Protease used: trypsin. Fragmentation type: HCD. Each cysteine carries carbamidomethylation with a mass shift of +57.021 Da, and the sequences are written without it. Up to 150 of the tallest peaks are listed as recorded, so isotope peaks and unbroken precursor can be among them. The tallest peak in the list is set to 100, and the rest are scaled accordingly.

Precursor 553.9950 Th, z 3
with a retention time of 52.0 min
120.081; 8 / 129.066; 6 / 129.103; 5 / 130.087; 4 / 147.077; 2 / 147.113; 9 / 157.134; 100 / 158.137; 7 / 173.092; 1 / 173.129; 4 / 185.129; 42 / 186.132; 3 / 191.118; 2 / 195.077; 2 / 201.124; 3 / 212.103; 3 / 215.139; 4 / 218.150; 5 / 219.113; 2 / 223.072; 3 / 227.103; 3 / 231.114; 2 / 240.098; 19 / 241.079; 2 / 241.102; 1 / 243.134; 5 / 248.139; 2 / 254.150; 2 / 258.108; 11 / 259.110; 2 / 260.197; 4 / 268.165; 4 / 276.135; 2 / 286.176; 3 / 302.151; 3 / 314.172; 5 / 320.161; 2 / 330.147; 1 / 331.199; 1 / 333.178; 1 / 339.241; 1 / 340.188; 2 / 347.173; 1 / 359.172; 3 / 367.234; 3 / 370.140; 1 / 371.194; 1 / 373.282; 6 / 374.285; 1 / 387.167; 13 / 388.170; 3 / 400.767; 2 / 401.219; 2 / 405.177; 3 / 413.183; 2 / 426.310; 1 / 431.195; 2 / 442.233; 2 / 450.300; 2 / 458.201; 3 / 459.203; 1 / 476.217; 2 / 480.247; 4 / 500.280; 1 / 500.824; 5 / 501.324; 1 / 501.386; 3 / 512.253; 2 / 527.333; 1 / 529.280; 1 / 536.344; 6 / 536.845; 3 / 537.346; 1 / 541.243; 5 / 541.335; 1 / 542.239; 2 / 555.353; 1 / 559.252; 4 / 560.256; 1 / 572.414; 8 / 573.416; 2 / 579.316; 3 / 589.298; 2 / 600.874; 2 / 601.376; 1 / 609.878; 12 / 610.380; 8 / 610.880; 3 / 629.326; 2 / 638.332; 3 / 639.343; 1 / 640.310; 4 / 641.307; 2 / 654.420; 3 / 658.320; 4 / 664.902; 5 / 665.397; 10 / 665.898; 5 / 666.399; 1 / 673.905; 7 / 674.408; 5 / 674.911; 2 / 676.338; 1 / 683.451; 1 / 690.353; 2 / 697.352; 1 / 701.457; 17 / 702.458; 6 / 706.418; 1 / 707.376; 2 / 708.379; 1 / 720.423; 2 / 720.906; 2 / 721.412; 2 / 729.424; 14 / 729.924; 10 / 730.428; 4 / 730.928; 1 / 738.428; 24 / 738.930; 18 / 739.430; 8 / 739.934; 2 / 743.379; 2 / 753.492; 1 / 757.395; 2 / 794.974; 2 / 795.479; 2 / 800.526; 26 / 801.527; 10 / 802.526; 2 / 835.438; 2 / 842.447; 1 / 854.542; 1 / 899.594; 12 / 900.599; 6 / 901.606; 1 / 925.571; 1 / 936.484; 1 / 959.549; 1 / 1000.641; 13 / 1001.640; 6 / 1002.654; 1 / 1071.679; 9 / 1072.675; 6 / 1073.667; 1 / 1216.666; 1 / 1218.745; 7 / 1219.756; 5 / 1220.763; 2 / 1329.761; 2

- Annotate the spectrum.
  y1 +K (147.113), y2 +I (260.197), y3 +L (373.282), y5 +AK (572.414), y6 +E (701.457), y7 +V (800.526), y7^2 (400.767), y8 +V (899.594), y8^2 (450.300), y9 +T (1000.641), y9^2 (500.824), y10 +A (1071.679), y10^2 (536.344), y11 +F (1218.745), y11^2 (609.878), y12^2 +Q (673.905), y13^2 +E (738.428), y14^2 +L (794.974), b2 +AL (185.129), b3 +E (314.172), b4 +Q (442.233), b5 +F (589.298), y1-H2O (129.103), y1-NH3 (130.087), y6-H2O (683.451), y10-H2O^2 (527.333), y11-H2O^2 (600.874), y12-H2O^2 (664.902), y12-NH3^2 (665.397), y13-H2O^2 (729.424), b7-H2O (743.379), b8-H2O (842.447), a2 (157.134), a3 (286.176), internal-AT (173.092), internal-TV-CO (173.129), internal-FA-CO (191.118), internal-TV (201.124), internal-LE-CO (215.139), internal-FA (219.113), internal-EQ-H2O (240.098), internal-LE (243.134), internal-QF-CO (248.139), internal-EQ (258.108), internal-QF (276.135), internal-FAT-H2O (302.151), internal-FAT (320.161), internal-QFA (347.173), internal-LEQ (371.194), internal-EQF-H2O (387.167), internal-EQF (405.177), internal-AKLI (426.310), internal-EQFA (476.217), immonium F (120.081), a2 isotope (158.137), b2 isotope (186.132), internal-EQ-H2O isotope (241.102), internal-EQ isotope (259.110), y3 isotope (374.285), internal-EQF-H2O isotope (388.170), y9^2 isotope (501.324), y10^2 isotope (536.845), y10^2 2nd isotope (537.346), y5 isotope (573.416), y11-H2O^2 isotope (601.376), y11^2 isotope (610.380), y11^2 2nd isotope (610.880), y12-NH3^2 isotope (665.898), y12-NH3^2 2nd isotope (666.399), y12^2 isotope (674.408), y12^2 2nd isotope (674.911), y6 isotope (702.458), y13-H2O^2 isotope (729.924), y13-H2O^2 2nd isotope (730.428), y13-H2O^2 3rd isotope (730.928), y13^2 isotope (738.930), y13^2 2nd isotope (739.430), y13^2 3rd isotope (739.934), y14^2 isotope (795.479), y7 isotope (801.527), y7 2nd isotope (802.526), y8 isotope (900.599), y8 2nd isotope (901.606), y9 isotope (1001.640), y10 isotope (1072.675), y11 isotope (1219.756), y11 2nd isotope (1220.763)

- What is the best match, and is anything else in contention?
  ALEQFATVVEAKLIK - near certain

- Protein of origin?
  Very long-chain specific acyl-CoA dehydrogenase, mitochondrial (ACADVL, P49748), residues 539 to 553.

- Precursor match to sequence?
  Using the theoretical m/z of 553.9942, one obtains an error of +1.5 ppm.

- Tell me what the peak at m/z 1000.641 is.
  The ion observed at m/z 1000.641 is y9. It represents the last 9 residues (TVVEAKLIK), charge 1+.